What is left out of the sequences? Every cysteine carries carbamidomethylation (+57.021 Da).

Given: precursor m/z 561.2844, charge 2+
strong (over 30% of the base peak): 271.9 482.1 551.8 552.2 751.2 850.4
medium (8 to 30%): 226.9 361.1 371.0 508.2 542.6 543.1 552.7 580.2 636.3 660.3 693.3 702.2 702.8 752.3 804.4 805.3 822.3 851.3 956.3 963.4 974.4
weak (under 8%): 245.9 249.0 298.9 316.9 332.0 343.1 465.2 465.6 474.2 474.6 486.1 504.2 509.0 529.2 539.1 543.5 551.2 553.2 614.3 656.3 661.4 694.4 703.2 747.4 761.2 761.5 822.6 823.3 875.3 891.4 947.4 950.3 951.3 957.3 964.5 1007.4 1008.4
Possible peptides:
#1 SAIVDQFGER	99%
Modified residues: none
Formula: C48H76N14O17
Monoisotopic mass: 1120.5513 Da
Precursor mass error: +2.6 ppm
Backbone bonds with an ion: 7 of 9
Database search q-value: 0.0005
Assigned peaks: 271.9 -> b3 | 361.1 -> y3 | 371.0 -> b4 | 482.1 -> y8^2 | 486.1 -> b5 | 508.2 -> y4 | 509.0 -> y4 iso1 | 551.8 -> prec-18^2 | 614.3 -> b6 | 636.3 -> y5 | 751.2 -> y6 | 752.3 -> y6 iso1 | 761.2 -> b7 | 850.4 -> y7 | 851.3 -> y7 iso1 | 947.4 -> b9 | 963.4 -> y8 | 964.5 -> y8 iso1

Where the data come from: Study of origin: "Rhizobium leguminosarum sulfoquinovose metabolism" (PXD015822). organism=Rhizobium cf. leguminosarum. The sample: material: whole cell lysate; treatment: sulfoquinovose. Proteins were digested with trypsin. Instrument and fragmentation method: LTQ Orbitrap Elite, CID. Low-resolution MS/MS; allow 0.5 m/z on fragment masses.